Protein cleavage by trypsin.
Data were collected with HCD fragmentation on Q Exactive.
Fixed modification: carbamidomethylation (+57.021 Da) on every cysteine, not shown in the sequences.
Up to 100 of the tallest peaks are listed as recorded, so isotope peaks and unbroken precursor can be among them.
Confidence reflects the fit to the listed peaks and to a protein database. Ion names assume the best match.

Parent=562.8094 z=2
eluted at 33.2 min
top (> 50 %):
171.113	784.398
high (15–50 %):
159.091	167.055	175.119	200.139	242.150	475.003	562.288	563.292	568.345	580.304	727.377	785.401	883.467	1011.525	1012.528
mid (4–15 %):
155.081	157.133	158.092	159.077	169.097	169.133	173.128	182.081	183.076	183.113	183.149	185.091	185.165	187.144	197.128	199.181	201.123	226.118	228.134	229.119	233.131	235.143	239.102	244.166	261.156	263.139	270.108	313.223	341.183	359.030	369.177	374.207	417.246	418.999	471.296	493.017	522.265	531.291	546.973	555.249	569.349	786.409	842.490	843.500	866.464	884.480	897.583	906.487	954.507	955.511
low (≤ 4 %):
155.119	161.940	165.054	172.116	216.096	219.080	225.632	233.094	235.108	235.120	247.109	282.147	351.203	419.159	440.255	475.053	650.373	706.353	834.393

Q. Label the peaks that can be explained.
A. y1-NH3 at 158.092, b2 at 171.113, b2 13C at 172.116, y1 at 175.119, internal-GAV at 228.134, b3 at 242.150, y3 at 417.246, y4 at 580.304, y5 at 727.377, y6 at 784.398, y6 13C at 785.401, y6 13C2 at 786.409, y7 at 883.467, y8 at 954.507, y8 13C at 955.511, y9 at 1011.525, y9 13C at 1012.528

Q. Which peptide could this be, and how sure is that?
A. LGAVGFYLER, 0.99

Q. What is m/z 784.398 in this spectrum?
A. That peak, m/z 784.398, is y6: the last 6 residues (GFYLER), charge 1+.